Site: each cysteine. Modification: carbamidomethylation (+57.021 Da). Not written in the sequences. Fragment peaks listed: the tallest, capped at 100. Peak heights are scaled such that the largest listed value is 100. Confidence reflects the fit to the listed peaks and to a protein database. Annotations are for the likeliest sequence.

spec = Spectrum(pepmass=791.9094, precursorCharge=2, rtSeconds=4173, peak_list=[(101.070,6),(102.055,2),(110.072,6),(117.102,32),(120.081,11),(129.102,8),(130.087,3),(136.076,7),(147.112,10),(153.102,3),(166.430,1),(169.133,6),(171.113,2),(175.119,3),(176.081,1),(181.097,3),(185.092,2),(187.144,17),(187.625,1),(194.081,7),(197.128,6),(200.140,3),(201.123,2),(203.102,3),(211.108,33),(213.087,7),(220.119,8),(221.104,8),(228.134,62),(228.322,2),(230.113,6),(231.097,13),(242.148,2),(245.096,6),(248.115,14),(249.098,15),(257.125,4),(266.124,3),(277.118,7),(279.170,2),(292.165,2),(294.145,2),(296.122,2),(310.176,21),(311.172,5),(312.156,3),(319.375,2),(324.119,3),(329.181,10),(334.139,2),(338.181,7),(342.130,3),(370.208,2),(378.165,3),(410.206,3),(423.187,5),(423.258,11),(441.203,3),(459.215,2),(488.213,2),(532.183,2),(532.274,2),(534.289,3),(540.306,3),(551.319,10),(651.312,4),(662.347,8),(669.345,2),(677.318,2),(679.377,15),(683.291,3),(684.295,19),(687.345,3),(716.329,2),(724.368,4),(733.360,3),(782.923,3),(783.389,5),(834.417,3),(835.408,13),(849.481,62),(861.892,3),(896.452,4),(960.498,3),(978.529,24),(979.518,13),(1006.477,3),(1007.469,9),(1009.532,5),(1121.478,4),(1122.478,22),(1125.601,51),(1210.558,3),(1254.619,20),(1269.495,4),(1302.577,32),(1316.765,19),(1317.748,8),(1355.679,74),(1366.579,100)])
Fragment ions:
147.11	y1
310.18	y2
423.26	y3
551.32	y4
679.38	y5
849.48	y7
978.53	y8
1125.60	y9
1254.62	y10
1355.68	y11
228.13	b2
329.18	b3
129.10	y1-18
130.09	y1-17
292.17	y2-18
534.29	y4-17
662.35	y5-17
669.35	y11-18^2+
733.36	y12-18^2+
211.11	b2-17
311.17	b3-18
312.16	b3-17
441.20	b4-17
716.33	b6-18
200.14	a2
783.39	p-17^2+
171.11	int GL
203.10	int TE-28
213.09	int TE-18
230.11	int QT
231.10	int TE
242.15	int LQ
257.13	int QQ
277.12	int EF
334.14	int FEG
370.21	int LQQ
378.17	int TEF
101.07	immonium Q
102.06	immonium E
120.08	immonium F
136.08	immonium Y
Peptide candidates:
1. VQTEFEGLQQLYK, 99%
Chemical formula: C72H111N17O23 | Calculated mass: 1581.8039 Da | Share of listed intensity explained: 53% | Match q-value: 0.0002 | Protein's organism: Drosophila melanogaster | Order not fixed by the main ion series: V1-Q2, G7-L8

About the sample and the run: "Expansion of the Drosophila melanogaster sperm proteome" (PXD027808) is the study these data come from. The sample was sourced from Drosophila melanogaster. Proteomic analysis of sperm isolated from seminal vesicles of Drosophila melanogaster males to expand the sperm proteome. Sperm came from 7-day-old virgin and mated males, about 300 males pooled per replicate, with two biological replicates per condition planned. Experimental condition: strain: w1118; material: sperm from seminal vesicles; time: 7 days old; medium: cornmeal medium. The sample was digested using trypsin. Acquired on Q Exactive.